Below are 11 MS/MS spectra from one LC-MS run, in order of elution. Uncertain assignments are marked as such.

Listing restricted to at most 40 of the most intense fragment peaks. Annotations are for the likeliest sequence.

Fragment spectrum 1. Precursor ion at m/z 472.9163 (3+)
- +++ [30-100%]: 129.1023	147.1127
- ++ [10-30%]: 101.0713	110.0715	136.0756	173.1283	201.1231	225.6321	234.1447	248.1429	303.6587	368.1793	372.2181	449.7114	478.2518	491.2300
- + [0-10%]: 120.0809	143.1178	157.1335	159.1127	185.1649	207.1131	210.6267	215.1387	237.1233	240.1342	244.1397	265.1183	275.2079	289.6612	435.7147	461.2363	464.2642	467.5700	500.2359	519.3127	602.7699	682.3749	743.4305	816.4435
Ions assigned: 129.1023: y1-18 | 147.1127: y1 | 136.0756: imm(Y) | 478.2518: b4 | 110.0715: imm(H) | 234.1447: y2 | 368.1793: b6(2+) | 201.1231: y4-17(2+) | 491.2300: b8-18(2+) | 303.6587: b5(2+) | 101.0713: imm(Q) | 449.7114: b7(2+) | 500.2359: b8(2+) | 215.1387: TL internal | 519.3127: y5 | 244.1397: b2 | 237.1233: YT-28 internal | 682.3749: y6 | 461.2363: y8-18(2+) | 265.1183: YT internal
Proposed sequence: SRPHQEYTLASK (highly likely, 90%)
Theoretical neutral mass: 1415.7157 Da | Termini: one end was not made by the enzyme

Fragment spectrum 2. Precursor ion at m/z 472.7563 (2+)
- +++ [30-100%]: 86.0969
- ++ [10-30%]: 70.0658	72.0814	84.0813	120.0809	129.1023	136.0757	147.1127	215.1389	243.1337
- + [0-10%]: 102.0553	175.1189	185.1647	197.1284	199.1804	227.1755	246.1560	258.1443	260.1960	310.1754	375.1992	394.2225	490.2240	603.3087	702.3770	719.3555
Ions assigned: 86.0969: imm(L/I) | 72.0814: imm(V) | 215.1389: a2 | 243.1337: b2 | 102.0553: imm(E) | 175.1189: y1 | 702.3770: y6 | 603.3087: y5 | 246.1560: y2 | 490.2240: y4 | 375.1992: y3
Proposed sequence: LEVLDEAR (highly likely, 95%)
Theoretical neutral mass: 943.4975 Da | Termini: one end was not made by the enzyme

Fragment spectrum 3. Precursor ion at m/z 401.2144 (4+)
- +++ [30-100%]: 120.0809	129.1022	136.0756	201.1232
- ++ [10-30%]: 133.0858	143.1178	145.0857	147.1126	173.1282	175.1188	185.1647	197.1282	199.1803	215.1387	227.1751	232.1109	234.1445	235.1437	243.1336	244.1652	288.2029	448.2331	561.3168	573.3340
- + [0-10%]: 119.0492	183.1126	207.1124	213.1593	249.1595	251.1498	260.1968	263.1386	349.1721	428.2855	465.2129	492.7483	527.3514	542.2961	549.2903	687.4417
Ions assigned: 136.0756: imm(Y) | 129.1022: y1-18 | 235.1437: a2 | 147.1126: y1 | 234.1445: y2 | 492.7483: y8(2+) | 549.2903: y9(2+) | 349.1721: y3 | 263.1386: b2
Proposed sequence: YVIEIHVVHYN[Deamidated]SK (highly likely, 85%) / anything else (less likely, 15%)
Theoretical neutral mass: 1600.8249 Da

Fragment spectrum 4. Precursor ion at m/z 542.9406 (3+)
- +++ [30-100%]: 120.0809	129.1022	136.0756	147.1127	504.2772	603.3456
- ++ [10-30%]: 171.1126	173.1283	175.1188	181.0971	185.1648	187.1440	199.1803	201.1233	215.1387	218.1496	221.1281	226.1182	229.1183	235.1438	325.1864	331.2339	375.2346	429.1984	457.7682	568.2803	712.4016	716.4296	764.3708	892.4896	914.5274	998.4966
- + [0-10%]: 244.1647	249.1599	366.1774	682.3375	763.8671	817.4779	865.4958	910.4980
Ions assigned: 136.0756: imm(Y) | 129.1022: y1-18 | 147.1127: y1 | 235.1438: a2 | 568.2803: y10(2+) | 201.1233: y2-17 | 218.1496: y2 | 998.4966: y9 | 764.3708: y13(2+)+i | 331.2339: y3 | 682.3375: y12(2+) | 763.8671: y13(2+) | 366.1774: DLH internal
Proposed sequence: VYDLHGSC[Carbamidomethyl]SYILAK selected as M+1 (almost certain, 99%)
Theoretical neutral mass: 1624.7919 Da

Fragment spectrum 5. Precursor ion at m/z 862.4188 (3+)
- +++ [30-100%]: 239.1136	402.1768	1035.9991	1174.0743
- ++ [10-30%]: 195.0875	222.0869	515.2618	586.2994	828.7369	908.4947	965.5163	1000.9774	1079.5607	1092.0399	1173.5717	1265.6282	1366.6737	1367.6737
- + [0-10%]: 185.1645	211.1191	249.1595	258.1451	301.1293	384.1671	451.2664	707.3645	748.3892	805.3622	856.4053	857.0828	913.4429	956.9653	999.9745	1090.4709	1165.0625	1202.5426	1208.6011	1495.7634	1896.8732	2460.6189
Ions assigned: 239.1136: b2 | 402.1768: b3 | 1174.0743: y21(2+)+i | 1173.5717: y21(2+) | 965.5163: y8 | 1265.6282: y11 | 1079.5607: y9 | 1367.6737: y12+i | 1366.6737: y12 | 515.2618: b4 | 1092.0399: y20(2+) | 908.4947: y7 | 586.2994: b5 | 1090.4709: b10 | 999.9745: y18(2+) | 451.2664: y3 | 1165.0625: y21-17(2+) | 856.4053: parent-17(3+) | 384.1671: b3-18 | 1208.6011: y10 | 301.1293: HY internal | 211.1191: a2
Proposed sequence: THYIASSNTDKTGENGPFNVYLR selected as M+1 (about even, 40%) / anything else (about even, 60%)

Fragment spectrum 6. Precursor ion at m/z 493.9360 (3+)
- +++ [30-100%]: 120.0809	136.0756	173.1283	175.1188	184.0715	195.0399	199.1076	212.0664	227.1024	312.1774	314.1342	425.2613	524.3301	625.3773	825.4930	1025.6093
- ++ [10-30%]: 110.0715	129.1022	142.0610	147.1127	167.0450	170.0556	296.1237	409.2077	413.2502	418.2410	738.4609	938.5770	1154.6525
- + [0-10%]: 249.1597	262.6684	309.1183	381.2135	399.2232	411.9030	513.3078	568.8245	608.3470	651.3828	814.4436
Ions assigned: 625.3773: y5 | 212.0664: b2-17 | 825.4930: y7 | 425.2613: y3 | 175.1188: y1 | 227.1024: PE internal | 524.3301: y4 | 199.1076: PE-28 internal | 314.1342: PES internal | 1025.6093: y9 | 312.1774: y2 | 296.1237: PES-18 internal | 738.4609: y6 | 110.0715: imm(H) | 1154.6525: y10 | 413.2502: y7(2+) | 938.5770: y8 | 513.3078: y9(2+) | 309.1183: b3-17 | 262.6684: y4(2+) | 608.3470: y5-17 | 568.8245: y10-18(2+)
Proposed sequence: NNPESISLTVLHR (almost certain, 99%)
Theoretical neutral mass: 1478.7841 Da | Termini: one end was not made by the enzyme

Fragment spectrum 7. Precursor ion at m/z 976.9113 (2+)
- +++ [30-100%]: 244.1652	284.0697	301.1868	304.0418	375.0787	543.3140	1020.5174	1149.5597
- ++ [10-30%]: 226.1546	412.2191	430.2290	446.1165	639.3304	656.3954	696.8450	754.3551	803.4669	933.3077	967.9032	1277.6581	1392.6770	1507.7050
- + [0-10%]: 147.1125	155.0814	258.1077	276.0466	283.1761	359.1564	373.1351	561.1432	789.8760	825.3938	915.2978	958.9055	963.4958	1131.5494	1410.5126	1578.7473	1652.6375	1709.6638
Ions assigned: 301.1868: y3 | 375.0787: b3 | 1020.5174: y9 | 1149.5597: y10 | 304.0418: b2 | 244.1652: y2 | 543.3140: y5 | 696.8450: y12(2+) | 446.1165: b4 | 430.2290: y4 | 933.3077: b8 | 639.3304: y11(2+) | 1277.6581: y11 | 1507.7050: y13 | 967.9032: parent-18(2+) | 412.2191: y4-18 | 754.3551: y13(2+) | 1392.6770: y12 | 226.1546: y2-18 | 803.4669: y7 | 656.3954: y6 | 147.1125: y1 | 561.1432: b5 | 915.2978: b8-18 | 258.1077: AAD internal | 373.1351: AADD internal | 1652.6375: b14 | 963.4958: y8 | 276.0466: a2 | 1131.5494: y10-18 | 1709.6638: b15 | 789.8760: y14(2+) | 283.1761: y3-18 | 1578.7473: y14 | 1410.5126: b12 | 359.1564: DDK internal | 155.0814: GP internal | 825.3938: y15(2+)
Proposed sequence: C[Pyro-carbamidomethyl]C[Carbamidomethyl]AADDKEGC[Carbamidomethyl]FLLEGPK (highly likely, 90%)
Theoretical neutral mass: 1951.8114 Da

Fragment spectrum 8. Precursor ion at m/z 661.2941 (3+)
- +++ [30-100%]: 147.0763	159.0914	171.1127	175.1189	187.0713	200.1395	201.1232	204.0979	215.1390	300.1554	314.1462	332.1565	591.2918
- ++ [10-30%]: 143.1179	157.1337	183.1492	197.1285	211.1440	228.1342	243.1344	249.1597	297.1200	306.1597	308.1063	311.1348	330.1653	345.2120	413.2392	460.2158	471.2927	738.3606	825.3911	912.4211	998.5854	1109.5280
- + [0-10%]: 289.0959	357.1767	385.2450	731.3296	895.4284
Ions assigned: 591.2918: y5 | 175.1189: y1 | 825.3911: y7 | 308.1063: b2 | 912.4211: y8 | 738.3606: y6 | 306.1597: y2
Proposed sequence: FC[Carbamidomethyl]LSVSSC[Carbamidomethyl]QSSFPSTMR selected as M+1 (highly likely, 90%)
Theoretical neutral mass: 1979.8540 Da

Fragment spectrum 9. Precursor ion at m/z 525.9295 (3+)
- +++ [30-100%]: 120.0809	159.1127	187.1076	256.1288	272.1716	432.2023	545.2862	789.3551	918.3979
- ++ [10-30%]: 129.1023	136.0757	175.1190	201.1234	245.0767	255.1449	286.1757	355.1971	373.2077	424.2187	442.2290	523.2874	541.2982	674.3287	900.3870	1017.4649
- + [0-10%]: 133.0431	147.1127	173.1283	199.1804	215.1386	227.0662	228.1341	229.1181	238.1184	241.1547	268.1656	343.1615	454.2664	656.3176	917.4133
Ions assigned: 159.1127: a2 | 187.1076: b2 | 272.1716: y2 | 432.2023: y3 | 545.2862: y4 | 918.3979: y7 | 789.3551: y6 | 674.3287: y5 | 175.1190: y1 | 355.1971: b4-18 | 541.2982: b6-18 | 442.2290: b5-18 | 286.1757: b3 | 255.1449: y2-17 | 900.3870: y7-18 | 245.0767: Q[Deamidated]D internal | 373.2077: b4 | 1017.4649: y8 | 201.1234: VQ[Deamidated]-28 internal | 229.1181: VQ[Deamidated] internal | 268.1656: b3-18 | 656.3176: y5-18 | 133.0431: imm(C(cam))
Proposed sequence: SVVSSVVQ[Deamidated]DELC[Carbamidomethyl]PR (almost certain, 98%)
Theoretical neutral mass: 1574.7610 Da

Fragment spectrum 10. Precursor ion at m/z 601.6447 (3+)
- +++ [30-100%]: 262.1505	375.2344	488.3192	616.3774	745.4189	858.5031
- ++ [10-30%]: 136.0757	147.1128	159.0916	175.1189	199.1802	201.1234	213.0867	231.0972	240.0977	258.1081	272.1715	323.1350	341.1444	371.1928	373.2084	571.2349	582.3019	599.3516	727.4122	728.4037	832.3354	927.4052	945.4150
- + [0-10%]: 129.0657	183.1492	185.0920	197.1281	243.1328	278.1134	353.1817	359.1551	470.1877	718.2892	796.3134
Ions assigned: 745.4189: y6 | 616.3774: y5 | 375.2344: y3 | 858.5031: y7 | 488.3192: y4 | 262.1505: y2 | 175.1189: y1 | 832.3354: b7 | 341.1444: b3-18 | 927.4052: b8-18 | 258.1081: QE internal | 945.4150: b8 | 240.0977: QE-18 internal | 727.4122: y6-18 | 201.1234: IS internal | 213.0867: b2-18 | 571.2349: b5-18 | 231.0972: b2 | 371.1928: LEQ internal | 599.3516: y5-17 | 243.1328: LE internal | 470.1877: b4-18 | 718.2892: b6 | 353.1817: LEQ-18 internal | 359.1551: b3
Proposed sequence: ETQETENLLEQLISR (almost certain, 99%)
Theoretical neutral mass: 1801.9058 Da | Termini: one end was not made by the enzyme

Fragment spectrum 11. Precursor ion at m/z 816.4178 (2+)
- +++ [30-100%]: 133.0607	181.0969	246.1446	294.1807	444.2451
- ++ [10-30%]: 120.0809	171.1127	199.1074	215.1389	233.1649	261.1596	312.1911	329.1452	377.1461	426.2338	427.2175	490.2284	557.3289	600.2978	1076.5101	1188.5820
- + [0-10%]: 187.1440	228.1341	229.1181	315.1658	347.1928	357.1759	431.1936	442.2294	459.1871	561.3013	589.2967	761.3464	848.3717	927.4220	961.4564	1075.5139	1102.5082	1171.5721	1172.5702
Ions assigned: 444.2451: y4 | 246.1446: y2 | 181.0969: PT-18 internal | 133.0607: y1 | 294.1807: LPT-18 internal | 199.1074: PT internal | 233.1649: a2 | 490.2284: b4 | 427.2175: y4-17 | 312.1911: LPT internal | 171.1127: PT-28 internal | 1188.5820: b11 | 120.0809: imm(F) | 215.1389: TL internal | 377.1461: FND internal | 557.3289: y5 | 261.1596: b2 | 329.1452: NDV internal | 426.2338: y4-18 | 589.2967: b5 | 229.1181: y2-17 | 187.1440: TL-28 internal | 1075.5139: b10 | 347.1928: y3 | 228.1341: y2-18 | 1172.5702: b11-17+i | 1171.5721: b11-17 | 761.3464: b7 | 315.1658: SLN internal | 561.3013: a5 | 961.4564: b9 | 848.3717: b8
Proposed sequence: LFNDVGDSLNLPTLN (almost certain, 99%)
Theoretical neutral mass: 1630.8203 Da | Termini: one end was not made by the enzyme

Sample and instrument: The sample was obtained from Capra hircus. The protein sample was treated with trypsin for digestion. Acquisition was done on Q Exactive HF.